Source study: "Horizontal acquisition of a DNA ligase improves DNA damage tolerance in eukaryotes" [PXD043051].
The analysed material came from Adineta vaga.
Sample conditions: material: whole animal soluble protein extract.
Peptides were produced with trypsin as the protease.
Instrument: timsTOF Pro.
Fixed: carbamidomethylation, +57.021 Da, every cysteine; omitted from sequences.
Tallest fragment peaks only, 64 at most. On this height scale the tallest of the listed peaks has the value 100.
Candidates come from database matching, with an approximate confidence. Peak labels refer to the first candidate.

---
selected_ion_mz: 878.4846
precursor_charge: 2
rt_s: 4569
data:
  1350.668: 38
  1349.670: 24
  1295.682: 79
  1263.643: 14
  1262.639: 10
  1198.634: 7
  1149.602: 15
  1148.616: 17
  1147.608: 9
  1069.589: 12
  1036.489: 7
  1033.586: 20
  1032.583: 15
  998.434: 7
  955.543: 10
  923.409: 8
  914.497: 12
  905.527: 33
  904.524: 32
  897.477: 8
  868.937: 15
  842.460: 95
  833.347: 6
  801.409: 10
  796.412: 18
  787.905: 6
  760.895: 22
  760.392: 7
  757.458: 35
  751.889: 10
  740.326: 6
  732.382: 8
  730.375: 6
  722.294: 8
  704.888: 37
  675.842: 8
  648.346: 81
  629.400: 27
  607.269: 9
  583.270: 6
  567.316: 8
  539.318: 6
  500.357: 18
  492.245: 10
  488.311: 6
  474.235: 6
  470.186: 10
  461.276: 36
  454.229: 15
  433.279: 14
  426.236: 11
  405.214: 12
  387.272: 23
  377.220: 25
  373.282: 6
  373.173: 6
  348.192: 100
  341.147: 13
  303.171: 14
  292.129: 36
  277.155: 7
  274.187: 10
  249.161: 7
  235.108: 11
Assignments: internal LY-CO = 249.16 | internal LY = 277.16 | internal PEN = 341.15 | b3 = 348.19 | y3 = 373.28 | a4 = 433.28 | internal LPEN = 454.23 | b4 = 461.28 | internal PQED = 470.19 | y4 = 488.31 | internal PQEDI = 583.27 | y11++ = 648.35 | y12++ = 704.89 | b7 = 801.41 | y7 = 842.46 | b8-NH3 = 897.48 | b8 = 914.50 | y8 = 955.54 | y9 = 1069.59 | y10 = 1198.63 | y11 = 1295.68
Interpretation: ALYLPENIPQEDILK (0.99)
Modified residues: none
Formula: C81H130N18O25
Precursor error: +5.2 ppm
Cleavages seen: 8 of 14
Stretches of unproven order: A1-Y3, P9-E11, I13-K15